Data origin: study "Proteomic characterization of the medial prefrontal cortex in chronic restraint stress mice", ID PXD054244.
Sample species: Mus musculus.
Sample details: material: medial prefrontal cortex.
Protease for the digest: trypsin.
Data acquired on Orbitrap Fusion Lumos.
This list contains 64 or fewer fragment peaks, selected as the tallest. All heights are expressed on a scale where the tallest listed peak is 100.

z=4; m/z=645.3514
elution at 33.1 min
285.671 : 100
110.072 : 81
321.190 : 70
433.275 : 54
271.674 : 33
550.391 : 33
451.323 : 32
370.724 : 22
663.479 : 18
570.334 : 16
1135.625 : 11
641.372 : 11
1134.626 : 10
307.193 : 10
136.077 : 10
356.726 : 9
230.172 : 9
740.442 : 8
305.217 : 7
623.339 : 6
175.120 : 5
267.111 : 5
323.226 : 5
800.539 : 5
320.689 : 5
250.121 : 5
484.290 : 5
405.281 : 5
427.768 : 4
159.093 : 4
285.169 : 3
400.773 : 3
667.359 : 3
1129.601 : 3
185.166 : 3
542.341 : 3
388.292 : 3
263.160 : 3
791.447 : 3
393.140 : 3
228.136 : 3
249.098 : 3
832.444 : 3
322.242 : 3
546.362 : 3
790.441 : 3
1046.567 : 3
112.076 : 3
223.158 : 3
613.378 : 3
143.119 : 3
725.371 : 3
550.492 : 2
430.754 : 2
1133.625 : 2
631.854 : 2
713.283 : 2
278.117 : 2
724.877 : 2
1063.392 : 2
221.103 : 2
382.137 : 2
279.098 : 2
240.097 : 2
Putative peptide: [TMTpro]-QHAVINYDASMDEHLVK[TMTpro]
Confidence in the match: highly likely, 90%
Mods: a TMTpro tag on the N-terminus and a TMTpro tag on K17; Theoretical neutral mass: 2577.3507 Da; Precursor mass error: +10.0 ppm; Matched intensity: 76%; Protein match: Centrosomal protein of 170 kDa (Cep170, Q6A065); Residues: 42-58
Peak identities: 285.671 b(2)^2, 110.072 imm. H, 321.190 b(3)^2, 433.275 b(1), 550.391 y(2), 451.323 y(1), 370.724 b(4)^2, 663.479 y(3), 570.334 b(2), 641.372 b(3), 136.077 imm. Y, 740.442 b(4), 305.217 intact tag, 623.339 b(8)^2, 267.111 internal-EH, 800.539 y(4), 250.121 internal-NY-CO, 484.290 b(6)^2, 405.281 a(1), 400.773 y(4)^2, 667.359 y(9)^2, 542.341 a(2), 393.140 internal-NYD, 228.136 internal-IN, 249.098 internal-EH-H2O, 613.378 a(3), 278.117 internal-NY, 724.877 y(10)^2, 382.137 internal-DEH, 279.098 internal-YD